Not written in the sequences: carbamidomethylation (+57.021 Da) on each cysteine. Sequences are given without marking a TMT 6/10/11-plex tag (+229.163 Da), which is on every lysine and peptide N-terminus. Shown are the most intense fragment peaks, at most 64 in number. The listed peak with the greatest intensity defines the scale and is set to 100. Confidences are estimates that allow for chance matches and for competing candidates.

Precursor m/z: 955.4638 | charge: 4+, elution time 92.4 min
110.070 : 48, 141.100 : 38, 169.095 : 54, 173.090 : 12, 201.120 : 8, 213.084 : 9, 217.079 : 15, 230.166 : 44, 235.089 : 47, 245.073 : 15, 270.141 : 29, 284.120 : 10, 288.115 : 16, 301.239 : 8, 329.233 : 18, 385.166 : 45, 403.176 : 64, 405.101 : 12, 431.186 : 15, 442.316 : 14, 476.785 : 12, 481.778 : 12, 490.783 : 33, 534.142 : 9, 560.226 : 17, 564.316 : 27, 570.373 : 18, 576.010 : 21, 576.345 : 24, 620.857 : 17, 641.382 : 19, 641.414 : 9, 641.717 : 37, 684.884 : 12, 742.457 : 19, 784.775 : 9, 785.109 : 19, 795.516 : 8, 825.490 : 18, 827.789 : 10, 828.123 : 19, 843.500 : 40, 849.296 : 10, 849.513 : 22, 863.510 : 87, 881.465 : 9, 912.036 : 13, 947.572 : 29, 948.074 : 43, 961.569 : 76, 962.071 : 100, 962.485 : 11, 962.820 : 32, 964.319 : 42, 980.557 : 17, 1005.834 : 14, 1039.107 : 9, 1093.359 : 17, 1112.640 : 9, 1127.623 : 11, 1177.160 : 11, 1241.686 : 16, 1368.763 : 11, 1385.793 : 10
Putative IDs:
- VIQATTHFLQKPVPGFEECEDEVTSDPATD - confident, 99%
Monoisotopic mass: 3817.8762 Da; Bonds covered: 18 of 29; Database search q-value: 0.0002; Organism: Mus musculus; Observed mass: 3817.826 Da; Stretches of unproven order: P14-E17, C19-D21, E22-D26, P27-A28, T29-D30
Matched peaks:
immonium H	110.070
int PA-CO	141.100
int PA	169.095
int AT	173.090
int VT	201.120
int DP	213.084
y2-H2O	217.079
intact tag	230.166
y2	235.089
int ED	245.073
int PAT	270.141
int DPA	284.120
y3-H2O	288.115
a1	301.239
b1	329.233
y4-H2O	385.166
y4	403.176
int CED	405.101
int PGFE	431.186
b2	442.316
b7-H2O²⁺	481.778
b7²⁺	490.783
int ECED	534.142
int PGFEE	560.226
b8²⁺	564.316
b3	570.373
b11³⁺	576.010
b11³⁺ isotope	576.345
b9²⁺	620.857
b13³⁺	641.382
b4	641.414
b13³⁺ isotope	641.717
b10²⁺	684.884
b5	742.457
b17³⁺	784.775
b17³⁺ isotope	785.109
b6-H2O	825.490
b18³⁺	827.789
b18³⁺ isotope	828.123
b6	843.500
b11²⁺	863.510
b12²⁺	912.036
b13²⁺	961.569
b13²⁺ isotope	962.071
b21³⁺	962.485
b21³⁺ isotope	962.820
b7	980.557
b8	1127.623
b10	1368.763

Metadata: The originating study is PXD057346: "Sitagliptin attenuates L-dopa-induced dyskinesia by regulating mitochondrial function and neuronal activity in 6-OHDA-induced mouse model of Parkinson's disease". Organism(s): Mus musculus. Striatal proteins digested on S-Trap with trypsin/LysC, TMT 11-plex labelled, pooled, high-pH reversed-phase fractionated into 24 fractions; nanoLC on C18 with Orbitrap Exploris 240 plus FAIMS Pro (CV -45/-60), HCD MS/MS. The peptides result from digestion with trypsin. Recorded with HCD fragmentation (instrument: Orbitrap Exploris 240).